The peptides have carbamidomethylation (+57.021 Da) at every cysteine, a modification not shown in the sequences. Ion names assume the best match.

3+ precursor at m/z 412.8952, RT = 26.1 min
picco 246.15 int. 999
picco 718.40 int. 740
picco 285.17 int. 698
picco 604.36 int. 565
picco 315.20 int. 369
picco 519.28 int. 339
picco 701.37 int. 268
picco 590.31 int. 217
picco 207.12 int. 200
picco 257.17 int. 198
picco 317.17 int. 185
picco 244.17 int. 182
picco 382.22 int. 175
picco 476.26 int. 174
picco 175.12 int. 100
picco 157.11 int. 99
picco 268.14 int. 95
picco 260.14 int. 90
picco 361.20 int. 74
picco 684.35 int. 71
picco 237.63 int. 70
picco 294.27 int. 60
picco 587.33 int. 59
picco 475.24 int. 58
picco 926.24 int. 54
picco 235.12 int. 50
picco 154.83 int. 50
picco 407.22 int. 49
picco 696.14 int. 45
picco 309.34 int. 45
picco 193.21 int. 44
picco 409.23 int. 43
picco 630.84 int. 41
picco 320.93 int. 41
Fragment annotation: y2 244.17; y5 604.36; y6 718.40; b2 285.17; b3 382.22; b4 519.28; b4(2+) 260.14; b5(2+) 317.17; y5-NH3 587.33; y6-NH3 701.37; b2-NH3 268.14; a2 257.17; prec-NH3(3+) 407.22; internal-PH-CO 207.12; internal-PH 235.12; internal-GFR 361.20
Possible peptides:
  RQPHNGFRPK (99%)
PTMs: none
Formula: C54H85N21O13
Explained intensity: 61%
Backbone bonds with an ion: 5 of 9
Observed mass: 1235.664 Da
Stretches of unproven order: R1-Q2, G6-R8, P9-K10

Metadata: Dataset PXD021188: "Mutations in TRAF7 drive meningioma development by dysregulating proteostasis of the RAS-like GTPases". The sample was obtained from Homo sapiens. Conditions of this sample: material: primary meningeal cells; extract: tryptic digest, total proteome. Cleaved with trypsin. Spectra were acquired on Q Exactive HF.